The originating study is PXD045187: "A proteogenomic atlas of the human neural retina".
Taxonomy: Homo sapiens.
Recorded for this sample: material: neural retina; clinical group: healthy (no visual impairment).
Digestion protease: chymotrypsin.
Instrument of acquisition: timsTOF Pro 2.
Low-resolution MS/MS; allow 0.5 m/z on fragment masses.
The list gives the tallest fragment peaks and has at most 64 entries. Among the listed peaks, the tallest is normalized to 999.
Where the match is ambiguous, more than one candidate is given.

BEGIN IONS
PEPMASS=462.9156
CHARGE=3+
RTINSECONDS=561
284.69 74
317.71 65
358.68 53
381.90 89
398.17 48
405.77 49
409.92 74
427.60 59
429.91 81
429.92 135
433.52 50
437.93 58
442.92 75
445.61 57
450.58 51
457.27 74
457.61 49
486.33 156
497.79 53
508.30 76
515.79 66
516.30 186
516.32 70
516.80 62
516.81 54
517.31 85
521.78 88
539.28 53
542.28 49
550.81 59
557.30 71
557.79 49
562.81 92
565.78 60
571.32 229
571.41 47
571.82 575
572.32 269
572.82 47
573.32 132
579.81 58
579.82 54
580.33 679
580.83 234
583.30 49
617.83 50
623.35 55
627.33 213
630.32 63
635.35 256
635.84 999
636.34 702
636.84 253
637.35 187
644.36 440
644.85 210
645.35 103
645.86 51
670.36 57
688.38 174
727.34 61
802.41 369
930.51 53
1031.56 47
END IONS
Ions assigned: 486.33 = y4+, 688.38 = y6+ +SD, 802.41 = y7+ +N, 930.51 = y8+ +K, 1031.56 = y9+ +T, 516.30 = y9++, 644.36 = y11++ +QQ, 429.92 = y11+++, 579.81 = b10++, 583.30 = y5-H2O+, 635.35 = y11-H2O++
Top candidate: VQQTKNSDRTPL - 99%
PTMs: none
Mass error: -1.0 ppm
Share of listed intensity explained: 21%